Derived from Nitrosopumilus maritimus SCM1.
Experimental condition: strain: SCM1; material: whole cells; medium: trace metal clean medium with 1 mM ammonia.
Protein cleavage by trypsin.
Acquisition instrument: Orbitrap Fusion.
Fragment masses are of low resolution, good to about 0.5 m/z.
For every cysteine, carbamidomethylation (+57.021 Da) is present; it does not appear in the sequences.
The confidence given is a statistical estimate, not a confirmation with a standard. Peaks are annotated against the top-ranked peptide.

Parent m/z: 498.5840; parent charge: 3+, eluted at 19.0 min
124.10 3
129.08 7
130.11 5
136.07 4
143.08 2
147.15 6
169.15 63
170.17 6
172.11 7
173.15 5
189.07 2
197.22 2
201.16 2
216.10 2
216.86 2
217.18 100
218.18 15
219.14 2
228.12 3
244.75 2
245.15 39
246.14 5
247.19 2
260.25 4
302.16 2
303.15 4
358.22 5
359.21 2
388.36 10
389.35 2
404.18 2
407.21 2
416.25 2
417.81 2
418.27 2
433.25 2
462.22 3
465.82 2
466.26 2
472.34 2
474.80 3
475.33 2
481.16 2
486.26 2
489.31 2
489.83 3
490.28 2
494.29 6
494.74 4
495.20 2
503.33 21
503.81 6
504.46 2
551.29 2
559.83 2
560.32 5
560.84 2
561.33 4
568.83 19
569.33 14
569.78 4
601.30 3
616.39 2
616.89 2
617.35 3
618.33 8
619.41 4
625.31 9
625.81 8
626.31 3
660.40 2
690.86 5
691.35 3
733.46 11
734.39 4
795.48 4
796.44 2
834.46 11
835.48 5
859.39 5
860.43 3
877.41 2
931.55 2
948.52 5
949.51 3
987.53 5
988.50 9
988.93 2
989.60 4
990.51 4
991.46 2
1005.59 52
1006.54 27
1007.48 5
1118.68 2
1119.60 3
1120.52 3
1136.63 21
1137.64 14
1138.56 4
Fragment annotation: {"147.15": "y1", "217.18": "a2", "245.15": "b2", "260.25": "y2", "358.22": "b3", "359.21": "b3 M+1", "388.36": "y3", "389.35": "y3 M+1", "417.81": "y7(2+)", "474.80": "y8(2+)", "489.31": "b4", "503.33": "y4", "568.83": "y10(2+)", "625.31": "y11(2+)", "660.40": "b6", "690.86": "y12(2+)", "733.46": "y6", "734.39": "y6 M+1", "834.46": "y7", "835.48": "y7 M+1", "948.52": "y8", "949.51": "y8 M+1", "987.53": "y9-H2O", "988.50": "y9-NH3", "1005.59": "y9", "1006.54": "y9 M+1", "1136.63": "y10", "1137.64": "y10 M+1"}
Call: IMIMGNTDDDKLK
Posterior probability: 0.99
Mods: none | Calculated mass: 1492.7266 Da | Precursor error: +2.4 ppm | Share of listed intensity explained: 56% | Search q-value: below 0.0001 | From protein: Large ribosomal subunit protein uL3 (rpl3, A9A5J4) | Stretches of unproven order: none